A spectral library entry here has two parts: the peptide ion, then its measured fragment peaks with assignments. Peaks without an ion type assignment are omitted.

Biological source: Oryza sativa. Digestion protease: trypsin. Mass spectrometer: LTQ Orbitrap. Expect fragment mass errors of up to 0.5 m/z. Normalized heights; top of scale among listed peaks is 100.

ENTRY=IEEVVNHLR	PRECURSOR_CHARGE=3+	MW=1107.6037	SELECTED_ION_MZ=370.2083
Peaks
433.9 : 100 = y7++
425.0 : 59 = y3 or y7-H2O++
498.5 : 59 = y8++
243.1 : 20 = b2
215.2 : 13 = a2
539.3 : 6 = y4
319.9 : 6 = y5++
638.5 : 5 = y5
288.2 : 5 = y2
175.1 : 3 = y1
540.3 : 3 = y4 iso1
END
P(correct): 0.99

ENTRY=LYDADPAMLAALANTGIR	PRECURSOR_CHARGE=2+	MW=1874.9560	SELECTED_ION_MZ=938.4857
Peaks
1298.5 : 100 = y13
886.5 : 66 = y9
1316.6 : 64 = b13
815.5 : 45 = y8
560.5 : 42 = y5
1245.5 : 41 = b12
631.6 : 39 = y6
744.5 : 38 = y7
1061.7 : 36 = b10
999.4 : 26 = y10
578.1 : 22 = b5
END
P(correct): 0.99

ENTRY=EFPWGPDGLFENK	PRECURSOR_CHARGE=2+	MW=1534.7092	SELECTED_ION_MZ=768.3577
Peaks
630.3 : 100 = y11++
976.4 : 29 = y9
919.5 : 13 = y8
707.3 : 9 = y6
599.3 : 9 = b5-H2O
1259.6 : 6 = y11
981.2 : 6 = b9-H2O
542.3 : 5 = b4-H2O
537.2 : 4 = y4
999.4 : 4 = b9
1162.4 : 4 = y10
621.4 : 3 = y11-H2O++
829.3 : 3 = b7
END
P(correct): 0.99